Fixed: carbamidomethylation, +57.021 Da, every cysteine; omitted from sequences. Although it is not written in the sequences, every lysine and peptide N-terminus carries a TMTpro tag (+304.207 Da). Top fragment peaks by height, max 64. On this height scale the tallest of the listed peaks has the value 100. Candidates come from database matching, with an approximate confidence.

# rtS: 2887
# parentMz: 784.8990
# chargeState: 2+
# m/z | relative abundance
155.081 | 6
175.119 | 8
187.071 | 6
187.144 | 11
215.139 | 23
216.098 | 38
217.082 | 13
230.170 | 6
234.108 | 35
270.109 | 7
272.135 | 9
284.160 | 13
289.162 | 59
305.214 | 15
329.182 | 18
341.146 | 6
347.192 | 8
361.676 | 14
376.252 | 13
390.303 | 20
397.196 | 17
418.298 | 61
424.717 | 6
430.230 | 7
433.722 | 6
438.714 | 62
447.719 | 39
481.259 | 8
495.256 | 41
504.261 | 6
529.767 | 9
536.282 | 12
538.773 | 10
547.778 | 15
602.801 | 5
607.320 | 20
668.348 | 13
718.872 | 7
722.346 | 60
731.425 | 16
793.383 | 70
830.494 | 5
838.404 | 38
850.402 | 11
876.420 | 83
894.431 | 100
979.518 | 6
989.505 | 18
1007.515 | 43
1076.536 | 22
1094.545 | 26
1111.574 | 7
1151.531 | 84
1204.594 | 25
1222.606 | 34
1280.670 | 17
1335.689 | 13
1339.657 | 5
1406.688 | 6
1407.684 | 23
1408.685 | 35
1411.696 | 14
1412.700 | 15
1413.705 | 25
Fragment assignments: 187.071 is internal-AD, 187.144 is internal-TL-CO, 215.139 is internal-TL, 216.098 is y2-H2O, 217.082 is y2-NH3, 234.108 is y2, 305.214 is tag ion, 329.182 is y3-H2O, 347.192 is y3, 376.252 is b1, 430.230 is internal-TLSQ, 536.282 is b2, 607.320 is b3, 722.346 is b4, 793.383 is b5, 876.420 is b6-H2O, 894.431 is b6, 979.518 is a7, 989.505 is b7-H2O, 1007.515 is b7, 1076.536 is b8-H2O, 1094.545 is b8, 1204.594 is b9-H2O, 1222.606 is b9, 1335.689 is b10
Ranked matches:
1. ACADATLSQITN	high
Molecular formula: C58[13C]7H110N16[15N]2O24S | Calculated monoisotopic mass: 1567.7837 Da | Backbone bonds with an ion: 10 of 11 | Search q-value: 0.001 | Observed mass: 1567.783 Da | Peptide ends: one end was not made by the enzyme | Order taken from the database: T11-N12

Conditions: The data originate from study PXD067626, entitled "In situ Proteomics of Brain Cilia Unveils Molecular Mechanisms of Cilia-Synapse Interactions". The sample was taken from Mus musculus. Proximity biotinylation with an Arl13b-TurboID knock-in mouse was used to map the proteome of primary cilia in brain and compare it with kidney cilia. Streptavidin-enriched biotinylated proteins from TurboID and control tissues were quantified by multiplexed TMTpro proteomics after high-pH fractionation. Conditions of this sample: extract: streptavidin-enriched biotinylated proteins; fraction: fraction 4. Proteolysis: trypsin. The method of fragmentation was HCD.